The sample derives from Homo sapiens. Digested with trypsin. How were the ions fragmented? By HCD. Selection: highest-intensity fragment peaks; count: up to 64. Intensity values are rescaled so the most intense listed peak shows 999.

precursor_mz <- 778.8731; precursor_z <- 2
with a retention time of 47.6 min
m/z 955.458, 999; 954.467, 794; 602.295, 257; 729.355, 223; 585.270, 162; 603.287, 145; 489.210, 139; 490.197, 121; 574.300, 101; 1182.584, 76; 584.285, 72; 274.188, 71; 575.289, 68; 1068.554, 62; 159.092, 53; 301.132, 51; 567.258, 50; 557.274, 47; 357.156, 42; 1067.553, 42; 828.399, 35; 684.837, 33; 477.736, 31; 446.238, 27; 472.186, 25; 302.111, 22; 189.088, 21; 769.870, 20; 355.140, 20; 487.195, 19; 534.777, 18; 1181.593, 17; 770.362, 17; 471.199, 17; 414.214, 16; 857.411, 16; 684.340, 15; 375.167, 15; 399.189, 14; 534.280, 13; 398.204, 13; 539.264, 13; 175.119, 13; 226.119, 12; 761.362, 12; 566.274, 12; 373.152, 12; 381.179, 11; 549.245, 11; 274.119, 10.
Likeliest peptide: TSWN[+0.9840]IPQPGEGDVR - 0.90
Chemical formula: C67H101N19O24
Error: +3.2 ppm
Matched intensity: 52%
Bond coverage: 10 of 13
Protein match: 5-formyltetrahydrofolate cyclo-ligase (MTHFS, P49914)
Position in protein: 107-120
Observed mass: 1555.732 Da
Order taken from the database: T1-S2, P8-G9, G11-D12
Peak identities: y1 at 175.119, y2 at 274.188, y4 at 446.238, y5 at 575.289, y7 at 729.355, y8 at 857.411, y9 at 954.467, y9 2+ at 477.736, y10 at 1067.553, y10 2+ at 534.280, y11 at 1182.584, y12 2+ at 684.837, b2 at 189.088, b3 at 375.167, b4 at 490.197, b5 at 603.287, b7 at 828.399, y5-H2O at 557.274, b3-H2O at 357.156, b4-H2O at 472.186, b5-H2O at 585.270, p-H2O 2+ at 769.870, p-NH3 2+ at 770.362, internal PQ at 226.119, internal SW at 274.119, Imm-W at 159.092